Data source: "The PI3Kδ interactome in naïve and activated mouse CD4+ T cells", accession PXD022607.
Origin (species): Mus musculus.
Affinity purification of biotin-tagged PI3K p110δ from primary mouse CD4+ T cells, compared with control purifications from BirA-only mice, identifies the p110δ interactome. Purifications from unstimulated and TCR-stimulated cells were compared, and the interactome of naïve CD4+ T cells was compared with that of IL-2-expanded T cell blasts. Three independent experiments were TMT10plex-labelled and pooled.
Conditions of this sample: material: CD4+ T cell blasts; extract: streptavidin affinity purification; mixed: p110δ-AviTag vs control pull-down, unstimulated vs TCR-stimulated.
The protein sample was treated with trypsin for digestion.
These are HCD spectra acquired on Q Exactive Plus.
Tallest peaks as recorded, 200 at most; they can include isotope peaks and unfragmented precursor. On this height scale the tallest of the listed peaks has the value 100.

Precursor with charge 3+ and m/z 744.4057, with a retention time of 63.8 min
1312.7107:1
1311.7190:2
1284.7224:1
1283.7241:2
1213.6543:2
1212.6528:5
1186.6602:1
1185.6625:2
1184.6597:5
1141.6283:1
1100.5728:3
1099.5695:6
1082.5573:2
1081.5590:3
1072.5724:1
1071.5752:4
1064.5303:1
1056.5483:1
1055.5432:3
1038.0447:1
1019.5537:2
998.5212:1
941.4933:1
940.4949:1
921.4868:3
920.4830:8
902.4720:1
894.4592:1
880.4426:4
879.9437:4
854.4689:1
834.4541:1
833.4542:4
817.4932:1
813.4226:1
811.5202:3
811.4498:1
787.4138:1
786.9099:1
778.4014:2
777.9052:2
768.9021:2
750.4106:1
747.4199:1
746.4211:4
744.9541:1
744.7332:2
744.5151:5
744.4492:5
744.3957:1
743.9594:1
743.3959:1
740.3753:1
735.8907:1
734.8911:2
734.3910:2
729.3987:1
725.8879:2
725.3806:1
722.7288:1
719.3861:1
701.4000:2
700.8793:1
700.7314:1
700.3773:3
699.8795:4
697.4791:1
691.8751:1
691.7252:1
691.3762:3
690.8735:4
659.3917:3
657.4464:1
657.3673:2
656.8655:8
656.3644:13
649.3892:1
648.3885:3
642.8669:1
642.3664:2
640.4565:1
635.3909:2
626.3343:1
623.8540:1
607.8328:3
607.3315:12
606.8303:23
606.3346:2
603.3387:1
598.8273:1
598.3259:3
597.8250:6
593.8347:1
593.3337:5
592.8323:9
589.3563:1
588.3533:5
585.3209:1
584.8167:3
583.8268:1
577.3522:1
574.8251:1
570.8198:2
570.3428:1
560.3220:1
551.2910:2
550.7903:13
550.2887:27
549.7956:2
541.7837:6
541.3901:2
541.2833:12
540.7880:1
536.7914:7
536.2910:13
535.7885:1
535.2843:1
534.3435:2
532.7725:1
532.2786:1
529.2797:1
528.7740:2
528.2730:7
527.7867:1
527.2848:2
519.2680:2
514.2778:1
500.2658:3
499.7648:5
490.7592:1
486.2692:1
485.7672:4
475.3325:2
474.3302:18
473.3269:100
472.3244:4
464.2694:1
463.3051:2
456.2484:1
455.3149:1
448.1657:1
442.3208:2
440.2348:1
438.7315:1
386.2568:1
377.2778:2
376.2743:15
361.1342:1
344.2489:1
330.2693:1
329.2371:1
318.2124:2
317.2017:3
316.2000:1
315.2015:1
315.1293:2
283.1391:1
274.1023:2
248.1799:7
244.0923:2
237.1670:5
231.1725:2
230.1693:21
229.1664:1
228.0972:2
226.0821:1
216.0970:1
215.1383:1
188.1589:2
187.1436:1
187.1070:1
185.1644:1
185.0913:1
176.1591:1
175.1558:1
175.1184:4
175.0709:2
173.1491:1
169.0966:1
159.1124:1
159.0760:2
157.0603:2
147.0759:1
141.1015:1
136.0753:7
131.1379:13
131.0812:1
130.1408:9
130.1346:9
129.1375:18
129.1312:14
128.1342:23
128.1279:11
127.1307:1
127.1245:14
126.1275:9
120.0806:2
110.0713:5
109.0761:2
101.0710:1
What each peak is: 120.08 (immonium F), 126.13 (reporter ion), 127.12 (reporter ion), 127.13 (reporter ion), 128.13 (reporter ion), 128.13 (reporter ion), 129.13 (reporter ion), 129.14 (reporter ion), 130.13 (reporter ion), 130.14 (reporter ion), 131.08 (int(SA-CO)), 131.14 (reporter ion), 147.08 (int(SS-CO)), 157.06 (int(SS-H2O)), 159.08 (int(SA)), 159.11 (int(VS-CO)), 169.10 (int(VS-H2O)), 175.07 (int(SS)), 187.11 (int(VS)), 187.14 (int(TL-CO)), 215.14 (int(TL)), 230.17 (whole tag), 231.17 (whole tag M+1), 237.17 (y2++), 274.10 (int(SAD)), 361.13 (int(SSAD)), 376.27 (y1), 377.28 (y1 M+1), 455.31 (y2-H2O), 456.25 (b6++), 473.33 (y2), 474.33 (y2 M+1), 475.33 (y2 M+2), 490.76 (b7-H2O++), 499.76 (b7++), 500.27 (b7++ M+1), 541.28 (b8-H2O++), 541.78 (b8-H2O++ M+1), 550.29 (b8++), 550.79 (b8++ M+1), 551.29 (b8++ M+2), 570.34 (y3-H2O), 588.35 (y3), 589.36 (y3 M+1), 597.83 (b9-H2O++), 598.33 (b9-H2O++ M+1), 598.83 (b9-H2O++ M+2), 603.34 (b3-NH3), 606.83 (b9++), 607.33 (b9++ M+1), 607.83 (b9++ M+2), 642.37 (y4-NH3), 656.36 (b10++), 656.87 (b10++ M+1), 657.37 (b10++ M+2), 659.39 (y4), 690.87 (b11-H2O++), 691.38 (b11-H2O++ M+1), 691.88 (b11-H2O++ M+2), 699.88 (b11++), 700.38 (b11++ M+1), 700.88 (b11++ M+2), 729.40 (y5-NH3), 734.39 (b12-H2O++), 734.89 (b12-H2O++ M+1), 746.42 (y5), 747.42 (y5 M+1), 750.41 (b4-NH3), 777.91 (b13-H2O++), 778.40 (b13-H2O++ M+1), 786.91 (b13++), 787.41 (b13++ M+1), 813.42 (b14-H2O++), 833.45 (y6), 834.45 (y6 M+1), 854.47 (b5), 879.94 (b15++), 880.44 (b15++ M+1), 894.46 (b6-NH3), 902.47 (y7-H2O), 920.48 (y7), 921.49 (y7 M+1), 998.52 (b7), 1019.55 (y8), 1071.58 (a8), 1072.57 (a8 M+1), 1081.56 (b8-H2O), 1082.56 (b8-H2O M+1), 1099.57 (b8), 1100.57 (b8 M+1), 1184.66 (a9), 1185.66 (a9 M+1), 1186.66 (a9 M+2), 1212.65 (b9), 1213.65 (b9 M+1), 1283.72 (a10), 1284.72 (a10 M+1), 1311.72 (b10)
Hits:
* (+229.16)-RFSFSGSTLVSSSADPK(+229.16) (secure)
Modified residues: a TMT 6/10/11-plex tag on the N-terminus and a TMT 6/10/11-plex tag on K17 | Elemental formula: C93[13C]8H161N23[15N]2O31 | Error: -2.1 ppm | Matched intensity: 74% | Cleavages seen: 12 of 16 | Protein's organism: Mus musculus | Observed mass: 2230.195 Da | Order not fixed by the main ion series: R1-S5